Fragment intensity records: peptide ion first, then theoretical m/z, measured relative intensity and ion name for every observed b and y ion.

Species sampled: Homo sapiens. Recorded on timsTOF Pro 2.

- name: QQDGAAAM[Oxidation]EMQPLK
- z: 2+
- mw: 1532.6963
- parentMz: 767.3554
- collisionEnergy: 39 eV
idx	Mass	int (%)	label
1	357.250	78.0	y3
2	571.247	51.7	b6
3	745.391	55.1	y6
4	892.427	29.7	y7
5	963.464	40.7	y8
6	1034.501	30.5	y9
7	1162.559	100.0	y11
8	1277.586	64.4	y12

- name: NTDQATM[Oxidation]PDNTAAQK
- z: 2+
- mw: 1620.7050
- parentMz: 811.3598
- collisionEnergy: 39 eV
idx	Mass	int (%)	label
1	216.098	30.9	b2
2	275.171	26.1	y2
3	417.246	18.2	y4
4	459.183	30.6	b4
5	518.293	24.7	y5
6	530.221	28.2	b5
7	631.268	19.9	b6
8	632.336	21.3	y6
9	747.363	29.2	y7
10	778.304	72.5	b7
11	844.416	100.0	y8
12	990.383	29.2	b9
13	991.451	44.0	y9
14	1092.499	33.7	y10
15	1104.426	26.5	b10
16	1163.536	3.4	y11
17	1205.474	11.7	b11
18	1276.511	26.5	b12
19	1291.595	8.9	y12
20	1406.622	27.5	y13

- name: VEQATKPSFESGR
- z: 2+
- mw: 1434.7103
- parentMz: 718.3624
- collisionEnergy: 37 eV
idx	Mass	int (%)	label
1	428.214	57.7	b4
2	448.215	55.4	y4
3	529.262	73.8	b5
4	595.283	41.5	y5
5	657.357	96.1	b6
6	682.315	85.4	y6
7	754.409	36.9	b7
8	779.368	100.0	y7
9	907.463	60.8	y8
10	1008.511	17.7	y9
11	1079.548	13.8	y10

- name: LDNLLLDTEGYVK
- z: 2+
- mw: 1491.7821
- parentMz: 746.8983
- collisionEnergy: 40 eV
idx	Mass	int (%)	label
1	343.161	100.0	b3
2	456.245	6.0	b4
3	466.266	71.5	y4
4	569.329	45.7	b5
5	595.309	48.3	y5
6	696.356	55.6	y6
7	811.383	19.2	y7
8	898.488	22.5	b8
9	924.467	43.0	y8
10	1037.551	69.5	y9
11	1150.635	29.2	y10

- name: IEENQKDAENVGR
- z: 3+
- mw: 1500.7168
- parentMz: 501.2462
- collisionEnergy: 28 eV
idx	Mass	int (%)	label
1	243.134	60.2	b2
2	331.209	79.7	y3
3	429.204	53.7	b7(2+)
4	444.730	81.3	y8(2+)
5	445.252	39.0	y4
6	508.760	94.3	y9(2+)
7	565.781	39.0	y10(2+)
8	574.294	49.6	y5
9	630.302	67.5	y11(2+)
10	645.331	81.3	y6
11	664.310	64.2	b12(2+)
12	694.824	100.0	y12(2+)
13	760.358	17.1	y7
14	888.453	51.2	y8
15	928.437	34.2	b8
16	1171.523	47.1	b10

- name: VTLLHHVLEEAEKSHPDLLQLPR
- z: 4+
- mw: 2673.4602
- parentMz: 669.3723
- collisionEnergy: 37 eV
idx	Mass	int (%)	label
1	314.207	46.4	b3
2	351.208	69.3	b6(2+)
3	427.292	40.0	b4
4	476.285	52.9	y8(2+)
5	513.314	45.7	y4
6	544.814	58.6	y9(2+)
7	586.327	40.0	b10(2+)
8	588.330	85.7	y10(2+)
9	626.398	62.8	y5
10	652.378	47.9	y11(2+)
11	701.409	27.9	b6
12	716.899	69.3	y12(2+)
13	739.482	45.0	y6
14	752.418	69.3	y13(2+)
15	800.478	44.3	b7
16	816.939	51.4	y14(2+)
17	854.509	41.4	y7
18	862.460	64.3	b15(2+)
19	881.460	44.3	y15(2+)
20	913.562	32.2	b8
21	938.002	63.6	y16(2+)
22	951.562	54.3	y8
23	987.536	100.0	y17(2+)
24	1088.621	35.7	y9
25	1175.653	15.7	y10
26	1371.727	29.3	b12